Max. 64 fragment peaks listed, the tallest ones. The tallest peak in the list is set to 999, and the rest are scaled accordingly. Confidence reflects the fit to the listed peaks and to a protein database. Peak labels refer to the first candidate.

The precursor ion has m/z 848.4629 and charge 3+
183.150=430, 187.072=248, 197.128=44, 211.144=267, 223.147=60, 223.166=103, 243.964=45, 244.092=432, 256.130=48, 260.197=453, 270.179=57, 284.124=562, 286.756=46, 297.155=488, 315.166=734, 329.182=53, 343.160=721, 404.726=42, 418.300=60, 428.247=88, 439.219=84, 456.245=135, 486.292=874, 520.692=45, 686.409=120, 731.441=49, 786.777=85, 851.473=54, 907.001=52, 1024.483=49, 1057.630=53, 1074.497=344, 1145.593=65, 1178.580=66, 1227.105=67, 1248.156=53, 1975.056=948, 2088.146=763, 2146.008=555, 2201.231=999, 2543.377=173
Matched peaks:
2201.231	y18
1975.056	y16
486.292	y4
2088.146	y17
315.166	a4
343.160	b4
260.197	y2
244.092	b3
183.150	PL-CO internal
211.144	PL internal
187.072	b2
2543.377	parent
456.245	b5
686.409	y6
428.247	a5
270.179	GVI internal
197.128	VP internal
Match: ADGVILYMRPLEELEKTVPELK
Conf.: high, 90%
Modifications: none; Formula: C115H191N27O35S; Theoretical neutral mass: 2542.3717 Da; Error: -1.9 ppm; Bonds covered: 8 of 21; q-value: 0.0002; Taxon: Nitrososphaera viennensis; Neutral mass: 2542.367 Da; Residues whose order the peaks leave open: A1-D2, Y7-K16, T17-V18, P19-E20, L21-K22

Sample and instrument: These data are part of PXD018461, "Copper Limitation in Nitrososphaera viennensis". Sample source (organism): Nitrososphaera viennensis EN76. The sample: strain: EN76; material: cells; treatment: copper limitation (TETA chelator); time: 13 days; extract: TRIzol protein extract. Digestion was done with trypsin. Acquisition instrument: Q Exactive Plus. The software merged each recognised isotope cluster into one peak at charge 1.